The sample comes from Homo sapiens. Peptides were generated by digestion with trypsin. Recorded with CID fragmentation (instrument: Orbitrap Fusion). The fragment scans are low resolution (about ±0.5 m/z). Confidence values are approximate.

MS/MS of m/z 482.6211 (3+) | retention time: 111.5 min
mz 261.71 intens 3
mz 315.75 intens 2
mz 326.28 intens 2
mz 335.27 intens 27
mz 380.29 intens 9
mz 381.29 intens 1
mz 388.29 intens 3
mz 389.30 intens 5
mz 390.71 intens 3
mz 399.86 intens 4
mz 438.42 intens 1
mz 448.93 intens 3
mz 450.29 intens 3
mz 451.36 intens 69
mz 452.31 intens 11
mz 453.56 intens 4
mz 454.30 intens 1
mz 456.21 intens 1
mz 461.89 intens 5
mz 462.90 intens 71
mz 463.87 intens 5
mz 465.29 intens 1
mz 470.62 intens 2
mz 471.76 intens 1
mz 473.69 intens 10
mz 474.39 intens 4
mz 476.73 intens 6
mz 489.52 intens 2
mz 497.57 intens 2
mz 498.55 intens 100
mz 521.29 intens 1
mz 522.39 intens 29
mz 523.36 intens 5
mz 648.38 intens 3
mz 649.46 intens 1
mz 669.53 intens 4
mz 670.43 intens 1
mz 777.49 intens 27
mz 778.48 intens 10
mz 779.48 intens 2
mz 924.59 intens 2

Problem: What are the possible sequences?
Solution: [TMTpro]-ELTEFAK[TMTpro]
Assignment confidence: 0.99

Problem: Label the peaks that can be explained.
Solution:
  261.71 y2++
  335.27 y3++
  380.29 b4-H2O++
  389.30 b4++
  399.86 y4++
  450.29 y5++
  451.36 y1
  452.31 y1 iso1
  462.90 b5++
  476.73 prec-H2O+++
  498.55 b6++
  522.39 y2
  523.36 y2 iso1
  648.38 b3
  649.46 b3 iso1
  669.53 y3
  670.43 y3 iso1
  777.49 b4
  778.48 b4 iso1
  924.59 b5

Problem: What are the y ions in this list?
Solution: y1, y2, y3, y4 and y5.

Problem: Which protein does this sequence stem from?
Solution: Peroxisome proliferator-activated receptor alpha (PPARA, Q07869), residues 286 to 292 (shared; other genes: 2).